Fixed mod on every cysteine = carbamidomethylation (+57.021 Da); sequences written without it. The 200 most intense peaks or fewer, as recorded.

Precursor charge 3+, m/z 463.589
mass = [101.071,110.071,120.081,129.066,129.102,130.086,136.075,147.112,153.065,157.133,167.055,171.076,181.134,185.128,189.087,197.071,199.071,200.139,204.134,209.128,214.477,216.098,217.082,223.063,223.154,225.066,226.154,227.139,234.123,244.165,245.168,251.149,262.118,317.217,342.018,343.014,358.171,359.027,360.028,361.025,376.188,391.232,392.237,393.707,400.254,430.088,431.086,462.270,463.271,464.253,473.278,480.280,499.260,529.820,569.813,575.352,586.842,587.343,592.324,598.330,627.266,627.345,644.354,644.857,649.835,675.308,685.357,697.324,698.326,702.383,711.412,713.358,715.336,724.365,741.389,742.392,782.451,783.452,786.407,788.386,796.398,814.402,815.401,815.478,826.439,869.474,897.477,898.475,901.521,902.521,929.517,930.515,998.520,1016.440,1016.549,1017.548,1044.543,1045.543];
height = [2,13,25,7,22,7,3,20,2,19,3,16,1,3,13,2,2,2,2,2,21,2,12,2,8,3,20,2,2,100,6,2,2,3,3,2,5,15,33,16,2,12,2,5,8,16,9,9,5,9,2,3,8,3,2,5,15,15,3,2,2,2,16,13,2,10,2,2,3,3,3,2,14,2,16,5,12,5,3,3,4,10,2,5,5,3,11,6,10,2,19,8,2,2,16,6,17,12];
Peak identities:
147.112 → y(1) +K
244.165 → y(2) +P
391.232 → y(3) +F
575.352 → y(5) +IA
473.278 → y(8)²⁺ +RDV
529.820 → y(9)²⁺ +I
586.842 → y(10)²⁺ +N
644.354 → y(11)²⁺ +D
217.082 → b(2) +TD
715.336 → b(6)
358.171 → b(6)²⁺
814.402 → b(7) +V
998.520 → b(9) +IA
129.102 → y(1)-H2O
130.086 → y(1)-NH3
226.154 → y(2)-H2O
227.139 → y(2)-NH3
199.071 → b(2)-H2O
697.324 → b(6)-H2O
796.398 → b(7)-H2O
189.087 → a(2)
786.407 → a(7)
499.260 → internal DNIR
120.081 → imm(F)
245.168 → y(2) M+1
392.237 → y(3) M+1
587.343 → y(10)²⁺ M+1
644.857 → y(11)²⁺ M+1
815.401 → b(7) M+1
Shortlist:
#1 TDNIRDVIAFPK 0.99
Mods: none
Elemental formula: C62H101N17O19
Calculated mass: 1387.7460 Da
Share of listed intensity explained: 44%
Protein: Aspartate--tRNA(Asp/Asn) ligase (aspS, B9L9Y6)
Order not shown by the fragments: R5-D6, I8-A9

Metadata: Sample: Nautilia sp. PV-1. Experimental condition: strain: PV-1; material: cells; genome: NZ_CP026530. For digestion, trypsin was used. Measured on Q Exactive HF.